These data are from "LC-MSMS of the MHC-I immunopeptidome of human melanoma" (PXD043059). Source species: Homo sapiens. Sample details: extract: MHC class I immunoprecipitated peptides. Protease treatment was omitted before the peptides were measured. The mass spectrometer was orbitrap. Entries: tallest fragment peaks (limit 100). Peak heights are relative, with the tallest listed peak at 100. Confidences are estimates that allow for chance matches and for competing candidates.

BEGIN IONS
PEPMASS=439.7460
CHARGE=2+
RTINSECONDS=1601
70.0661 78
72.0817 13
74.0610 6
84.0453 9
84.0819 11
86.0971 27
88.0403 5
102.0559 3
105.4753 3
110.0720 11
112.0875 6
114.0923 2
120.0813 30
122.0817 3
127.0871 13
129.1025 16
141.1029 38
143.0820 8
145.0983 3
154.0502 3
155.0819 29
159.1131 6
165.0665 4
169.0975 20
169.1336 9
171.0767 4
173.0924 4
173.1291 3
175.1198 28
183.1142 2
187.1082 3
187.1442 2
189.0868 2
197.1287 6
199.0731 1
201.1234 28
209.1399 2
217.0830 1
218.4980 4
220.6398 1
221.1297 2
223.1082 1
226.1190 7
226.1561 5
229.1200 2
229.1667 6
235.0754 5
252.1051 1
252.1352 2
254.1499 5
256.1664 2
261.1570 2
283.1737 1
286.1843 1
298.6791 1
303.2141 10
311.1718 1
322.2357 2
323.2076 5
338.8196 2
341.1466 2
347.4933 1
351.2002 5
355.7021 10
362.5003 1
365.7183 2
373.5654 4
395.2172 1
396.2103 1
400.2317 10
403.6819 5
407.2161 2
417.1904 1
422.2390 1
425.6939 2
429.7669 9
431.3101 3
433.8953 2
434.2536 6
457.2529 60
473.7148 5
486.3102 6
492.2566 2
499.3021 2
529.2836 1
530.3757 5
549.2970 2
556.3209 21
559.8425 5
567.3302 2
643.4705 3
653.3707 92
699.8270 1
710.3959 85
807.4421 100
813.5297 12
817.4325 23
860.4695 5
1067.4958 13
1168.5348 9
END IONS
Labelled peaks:
y1+ +R 175.1198
y3+ +PQ 400.2317
y4+ +G 457.2529
y5+ +V 556.3209
y6+ +P 653.3707
y7+ +G 710.3959
y7++ 355.7021
y8+ +P 807.4421
b2+ +AP 169.0975
b3+ +G 226.1190
b5+ +PV 422.2390
a2+ 141.1029
internal PG-CO 127.0871
internal PG 155.0819
internal PV-CO 169.1336
internal PV 197.1287
internal PGP 252.1352
internal GPV 254.1499
internal GPVG 311.1718
immonium P 70.0661
immonium V 72.0817
immonium Q-NH3 84.0453
immonium R-NH3 112.0875
Interpretation: APGPVGPQR (0.99)
PTMs: none
Mass error: +0.5 ppm
Bonds covered: 7 of 8
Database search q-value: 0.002
From protein: MyoD family inhibitor domain-containing protein (MDFIC, Q9P1T7)
Measured neutral mass: 877.477 Da